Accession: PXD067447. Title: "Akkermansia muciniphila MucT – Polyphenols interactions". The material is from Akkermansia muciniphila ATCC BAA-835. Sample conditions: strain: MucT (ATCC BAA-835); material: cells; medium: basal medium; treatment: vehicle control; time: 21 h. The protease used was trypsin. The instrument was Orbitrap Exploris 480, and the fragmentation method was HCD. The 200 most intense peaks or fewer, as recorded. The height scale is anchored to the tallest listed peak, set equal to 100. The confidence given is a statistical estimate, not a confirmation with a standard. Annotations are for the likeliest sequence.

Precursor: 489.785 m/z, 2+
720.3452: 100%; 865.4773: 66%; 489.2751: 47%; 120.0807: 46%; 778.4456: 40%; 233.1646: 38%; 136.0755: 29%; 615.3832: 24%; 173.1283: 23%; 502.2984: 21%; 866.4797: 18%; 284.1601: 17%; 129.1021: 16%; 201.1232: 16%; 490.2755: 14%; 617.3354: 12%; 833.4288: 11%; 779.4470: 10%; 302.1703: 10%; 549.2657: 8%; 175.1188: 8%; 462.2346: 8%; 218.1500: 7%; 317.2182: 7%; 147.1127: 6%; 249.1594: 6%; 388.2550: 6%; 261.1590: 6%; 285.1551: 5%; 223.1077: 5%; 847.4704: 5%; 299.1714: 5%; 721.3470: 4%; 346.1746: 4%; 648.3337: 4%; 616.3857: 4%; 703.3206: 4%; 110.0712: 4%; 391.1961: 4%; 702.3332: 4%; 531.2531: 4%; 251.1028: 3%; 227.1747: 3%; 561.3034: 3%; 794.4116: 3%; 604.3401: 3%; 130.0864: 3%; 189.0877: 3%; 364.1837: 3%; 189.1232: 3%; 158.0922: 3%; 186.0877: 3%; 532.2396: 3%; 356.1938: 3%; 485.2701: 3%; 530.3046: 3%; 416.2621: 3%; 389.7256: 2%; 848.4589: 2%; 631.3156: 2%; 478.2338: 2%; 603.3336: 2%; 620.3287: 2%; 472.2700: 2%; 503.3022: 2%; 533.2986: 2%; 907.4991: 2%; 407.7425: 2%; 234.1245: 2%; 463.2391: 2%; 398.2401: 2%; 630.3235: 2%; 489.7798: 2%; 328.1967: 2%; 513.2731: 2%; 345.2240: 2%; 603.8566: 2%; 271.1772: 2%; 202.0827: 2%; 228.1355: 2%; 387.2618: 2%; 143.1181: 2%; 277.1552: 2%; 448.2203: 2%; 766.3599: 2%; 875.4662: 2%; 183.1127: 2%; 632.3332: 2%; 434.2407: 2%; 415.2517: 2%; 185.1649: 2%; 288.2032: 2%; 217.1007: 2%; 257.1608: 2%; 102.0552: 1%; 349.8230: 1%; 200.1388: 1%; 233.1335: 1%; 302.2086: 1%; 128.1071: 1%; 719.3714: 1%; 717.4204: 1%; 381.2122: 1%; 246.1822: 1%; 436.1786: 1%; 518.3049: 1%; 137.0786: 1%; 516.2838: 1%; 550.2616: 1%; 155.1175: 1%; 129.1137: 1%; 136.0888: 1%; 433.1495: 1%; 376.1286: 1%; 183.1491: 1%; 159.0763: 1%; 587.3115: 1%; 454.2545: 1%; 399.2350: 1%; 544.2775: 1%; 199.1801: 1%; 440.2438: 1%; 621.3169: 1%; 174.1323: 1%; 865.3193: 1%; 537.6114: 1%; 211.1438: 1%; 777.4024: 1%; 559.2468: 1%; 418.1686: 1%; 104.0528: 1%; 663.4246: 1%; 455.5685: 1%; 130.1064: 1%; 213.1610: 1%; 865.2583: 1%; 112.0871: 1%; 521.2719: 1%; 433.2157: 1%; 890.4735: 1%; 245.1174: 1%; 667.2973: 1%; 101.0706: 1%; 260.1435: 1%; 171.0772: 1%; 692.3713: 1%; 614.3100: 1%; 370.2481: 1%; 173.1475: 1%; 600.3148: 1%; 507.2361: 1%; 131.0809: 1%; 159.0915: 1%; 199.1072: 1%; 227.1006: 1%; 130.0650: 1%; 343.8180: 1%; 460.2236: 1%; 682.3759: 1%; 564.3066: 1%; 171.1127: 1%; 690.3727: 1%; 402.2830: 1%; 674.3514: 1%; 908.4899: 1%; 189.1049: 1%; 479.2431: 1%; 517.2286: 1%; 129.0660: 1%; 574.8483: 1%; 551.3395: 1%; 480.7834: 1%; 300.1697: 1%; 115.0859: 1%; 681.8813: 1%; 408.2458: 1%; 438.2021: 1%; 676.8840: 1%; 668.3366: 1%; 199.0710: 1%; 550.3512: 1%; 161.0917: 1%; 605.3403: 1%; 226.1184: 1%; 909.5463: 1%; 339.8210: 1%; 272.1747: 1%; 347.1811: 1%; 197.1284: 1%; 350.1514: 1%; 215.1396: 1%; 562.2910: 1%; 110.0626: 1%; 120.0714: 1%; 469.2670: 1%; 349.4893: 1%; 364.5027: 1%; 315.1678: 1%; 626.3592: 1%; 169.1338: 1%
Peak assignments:
147.1127,y1
218.1500,y2
317.2182,y3
388.2550,y4
502.2984,y5
615.3832,y6
778.4456,y7
389.7256,y7^2
865.4773,y8
201.1232,b2
364.1837,b3
129.1021,y1-H2O
130.0864,y1-NH3
200.1388,y2-H2O
485.2701,y5-NH3
381.2122,y7-NH3^2
847.4704,y8-H2O
848.4589,y8-NH3
183.1127,b2-H2O
346.1746,b3-H2O
173.1283,a2
480.7834,precursor-H2O^2
285.1551,internal NAV
299.1714,internal INA
356.1938,internal NAVA
391.1961,internal YIN
398.2401,internal INAV
462.2346,internal YINA
136.0755,immonium Y
137.0786,immonium Y+i
174.1323,a2+i
347.1811,b3-H2O+i
463.2391,internal YINA+i
503.3022,y5+i
616.3857,y6+i
779.4470,y7+i
866.4797,y8+i
Plausible peptides: {"ISYINAVAK": "very high, 99%"}
Mods: none | Molecular formula: C45H75N11O13 | Matched intensity: 40% | Cleavages seen: 8 of 8 | Measured neutral mass: 977.555 Da | Order taken from the database: none
Probable second peptide in the scan: FICSNAGLR [z=2] - y1 175.1188, b2 261.1590, y2 288.2032, y3 345.2240, y4 416.2621, y5 530.3046, y6 617.3354, y7 720.3452, y8 833.4288